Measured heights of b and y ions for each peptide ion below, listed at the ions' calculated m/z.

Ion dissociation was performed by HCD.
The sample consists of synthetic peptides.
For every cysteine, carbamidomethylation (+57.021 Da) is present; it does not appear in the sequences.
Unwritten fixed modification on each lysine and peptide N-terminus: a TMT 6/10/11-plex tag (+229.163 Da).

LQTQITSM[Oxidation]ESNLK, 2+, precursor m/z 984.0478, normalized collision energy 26
[
343.254 67% = b1
376.276 100% = y1
471.313 67% = b2
572.361 33% = b3
690.435 33% = y4
700.419 67% = b4
813.503 67% = b5
914.551 33% = b6
966.513 33% = y6
1154.592 67% = y8
]

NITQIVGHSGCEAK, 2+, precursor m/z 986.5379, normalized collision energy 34
[
344.213 65% = b1
376.276 41% = y1
447.313 44% = y2
457.297 59% = b2
558.345 43% = b3
686.403 100% = b4
758.393 10% = y12++
793.408 37% = y5
799.488 84% = b5
880.440 78% = y6
898.556 83% = b6
955.577 40% = b7
1017.498 33% = y7
1074.520 97% = y8
1092.636 28% = b8
1173.588 68% = y9
1179.668 12% = b9
1286.672 26% = y10
1414.731 13% = y11
1515.779 22% = y12
]

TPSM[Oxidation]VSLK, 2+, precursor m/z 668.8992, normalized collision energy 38
[
331.218 100% = b1
376.276 38% = y1
489.360 19% = y2
503.794 2% = y7++
515.303 6% = b3
576.392 34% = y3
662.338 2% = b4
675.460 12% = y4
761.406 1% = b5
848.439 1% = b6
909.528 1% = y6
961.523 1% = b7
1006.580 6% = y7
]

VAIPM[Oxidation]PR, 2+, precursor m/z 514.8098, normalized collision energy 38
[
175.119 15% = y1
272.172 18% = y2
329.239 27% = b1
400.276 44% = b2
513.360 100% = b3
516.260 6% = y4
610.413 5% = b4
629.344 2% = y5
700.381 7% = y6
757.448 7% = b5
]

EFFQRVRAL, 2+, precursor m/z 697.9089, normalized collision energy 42
[
132.102 11% = y1
203.139 13% = y2
359.213 100% = b1
458.309 22% = y4
469.258 26% = b5++
506.281 81% = b2
518.806 35% = y8++
596.843 49% = b7++
632.362 13% = b8++
653.350 70% = b3
781.408 34% = b4
889.537 7% = y7
937.509 8% = b5
1036.578 24% = b6
1192.679 10% = b7
]